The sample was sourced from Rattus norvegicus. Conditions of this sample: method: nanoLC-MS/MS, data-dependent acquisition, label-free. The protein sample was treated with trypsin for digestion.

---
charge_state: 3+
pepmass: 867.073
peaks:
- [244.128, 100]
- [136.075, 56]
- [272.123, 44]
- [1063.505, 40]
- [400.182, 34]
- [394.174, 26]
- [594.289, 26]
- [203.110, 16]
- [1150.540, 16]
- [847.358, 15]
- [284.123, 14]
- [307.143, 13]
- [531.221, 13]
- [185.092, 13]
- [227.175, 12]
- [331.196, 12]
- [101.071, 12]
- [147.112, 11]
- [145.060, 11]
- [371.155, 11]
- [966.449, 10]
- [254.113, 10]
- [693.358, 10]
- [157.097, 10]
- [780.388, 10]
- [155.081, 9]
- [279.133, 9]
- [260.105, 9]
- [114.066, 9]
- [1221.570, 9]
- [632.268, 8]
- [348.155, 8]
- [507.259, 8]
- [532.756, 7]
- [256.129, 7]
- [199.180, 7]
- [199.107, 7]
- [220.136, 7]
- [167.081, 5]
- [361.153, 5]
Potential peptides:
- [Carbamidomethyl]-DVQMTQSPSYLAASPGESVSISC[Carbamidomethyl]K (0.75)
- something else (0.25)
Precursor neutral mass: 2598.197 Da
Fragment assignments: 101.071 Imm-Q | 136.075 Imm-Y | 145.060 a1 | 147.112 y1 | 155.081 int PG | 157.097 int SP-CO | 167.081 int SP-H2O | 185.092 int SP | 244.128 a2 | 254.113 b2-H2O | 256.129 int ASP | 260.105 int QM | 272.123 b2 | 284.123 int PGE | 307.143 y2 | 348.155 int PSY | 361.153 int QMT | 371.155 int SPGE | 394.174 y3 | 400.182 b3 | 507.259 y4 | 531.221 b4 | 594.289 y5 | 632.268 b5 | 693.358 y6 | 780.388 y7 | 847.358 b7 | 966.449 y9 | 1063.505 y10 | 1150.540 y11 | 1221.570 y12